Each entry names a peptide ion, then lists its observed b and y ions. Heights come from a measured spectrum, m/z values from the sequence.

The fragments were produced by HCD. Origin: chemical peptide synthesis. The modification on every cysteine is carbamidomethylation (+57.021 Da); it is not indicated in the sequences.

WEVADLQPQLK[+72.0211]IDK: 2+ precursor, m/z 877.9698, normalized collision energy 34
147.113(5) y1; 262.140(10) y2; 316.129(77) b2;
375.224(9) y3; 415.198(15) b3; 457.271(1) y7++;
486.235(4) b4; 575.340(22) y4; 601.262(4) b5;
688.424(14) y5; 714.346(4) b6; 816.483(3) y6;
842.404(2) b7; 913.535(100) y7; 1041.594(7) y8;
1154.678(11) y9; 1180.600(1) b10; 1269.705(13) y10;
1340.742(16) y11; 1439.810(9) y12; 1568.853(2) y13

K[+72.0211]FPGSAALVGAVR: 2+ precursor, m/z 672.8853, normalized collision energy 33
175.119(8) y1; 345.224(1) y3; 348.192(8) b2;
402.246(7) y4; 445.245(1) b3; 499.293(16) y11++;
501.314(6) y5; 572.827(2) y12++; 614.398(8) y6;
660.335(1) b6; 685.436(8) y7; 756.473(5) y8;
843.505(7) y9; 900.526(13) y10; 997.579(100) y11;
1144.647(3) y12

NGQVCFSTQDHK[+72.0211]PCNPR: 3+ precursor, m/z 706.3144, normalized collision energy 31
172.072(43) b2; 175.119(23) y1; 272.172(29) y2;
300.130(100) b3; 386.215(22) y3; 399.199(23) b4;
490.740(1) y7++; 637.765(4) b11++; 971.912(1) b16++;
973.436(8) y15++; 1022.436(8) b9

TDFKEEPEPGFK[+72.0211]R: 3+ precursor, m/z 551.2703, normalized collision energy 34
175.119(17) y1; 217.082(16) b2; 338.692(53) y5++;
364.150(2) b3; 375.235(5) y2; 424.195(3) b7++;
492.245(2) b4; 522.303(9) y3; 579.325(40) y4;
621.288(6) b5; 644.830(1) y10++; 676.378(100) y5;
750.330(25) b6; 805.420(2) y6; 847.383(3) b7;
902.473(8) y7; 976.426(4) b8; 1160.558(2) y9

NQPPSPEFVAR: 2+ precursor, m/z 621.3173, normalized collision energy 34
175.119(10) y1; 243.109(19) b2; 246.156(2) y2;
340.162(5) b3; 345.224(1) y3; 359.698(11) y6++;
403.214(2) y7++; 451.740(16) y8++; 492.293(6) y4;
500.267(85) y9++; 621.299(1) b6; 621.336(7) y5;
718.388(27) y6; 805.420(16) y7; 902.473(54) y8;
999.526(100) y9

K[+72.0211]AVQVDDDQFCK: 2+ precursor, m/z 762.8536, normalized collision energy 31
147.113(28) y1; 272.160(100) b2; 307.143(2) y2;
371.229(86) b3; 406.666(1) y6++; 414.709(8) b7++;
499.287(18) b4; 598.356(6) b5; 662.796(7) y11++;
812.324(5) y6; 828.410(2) b7; 943.437(3) b8;
1071.495(3) b9; 1253.547(2) y10